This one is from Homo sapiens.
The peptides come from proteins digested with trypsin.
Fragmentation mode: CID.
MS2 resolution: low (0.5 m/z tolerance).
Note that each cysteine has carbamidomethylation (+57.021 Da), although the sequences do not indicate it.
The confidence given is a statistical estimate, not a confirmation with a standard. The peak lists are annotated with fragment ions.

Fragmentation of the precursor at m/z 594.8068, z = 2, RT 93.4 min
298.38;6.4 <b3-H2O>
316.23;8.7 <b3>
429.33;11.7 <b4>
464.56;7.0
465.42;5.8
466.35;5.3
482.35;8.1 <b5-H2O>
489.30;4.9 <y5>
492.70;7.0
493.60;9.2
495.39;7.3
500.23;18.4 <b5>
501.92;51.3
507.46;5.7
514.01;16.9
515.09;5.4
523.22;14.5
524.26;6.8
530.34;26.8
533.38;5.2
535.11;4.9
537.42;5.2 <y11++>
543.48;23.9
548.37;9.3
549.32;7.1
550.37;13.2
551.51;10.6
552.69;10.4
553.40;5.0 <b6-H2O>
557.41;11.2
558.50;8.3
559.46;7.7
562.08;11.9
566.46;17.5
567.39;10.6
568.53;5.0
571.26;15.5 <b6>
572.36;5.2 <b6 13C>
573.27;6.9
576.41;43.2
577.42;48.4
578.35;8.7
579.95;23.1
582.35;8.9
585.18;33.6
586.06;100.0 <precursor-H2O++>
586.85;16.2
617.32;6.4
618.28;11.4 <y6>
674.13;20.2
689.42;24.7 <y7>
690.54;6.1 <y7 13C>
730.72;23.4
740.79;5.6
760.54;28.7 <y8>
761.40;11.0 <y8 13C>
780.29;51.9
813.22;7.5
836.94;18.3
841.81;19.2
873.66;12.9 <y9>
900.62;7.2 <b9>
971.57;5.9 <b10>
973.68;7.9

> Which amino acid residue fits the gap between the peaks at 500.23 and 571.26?
gap=71.03; residue=alanine (A); residue mass=71.04

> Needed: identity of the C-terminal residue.
Lysine (K).

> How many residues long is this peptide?
Length: 12 residues.

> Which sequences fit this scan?
DSLLAAEEAAAK, probability 99%

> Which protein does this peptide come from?
Isoform 6 of Tropomyosin alpha-1 chain (TPM1, P09493-6), residues 69 to 80.

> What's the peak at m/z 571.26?
The ion observed at m/z 571.26 is b6. It represents the first 6 residues (DSLLAA), charge 1+.

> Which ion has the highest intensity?
You are looking at precursor-H2O++ at m/z 586.06, which corresponds to the whole peptide after loss of water.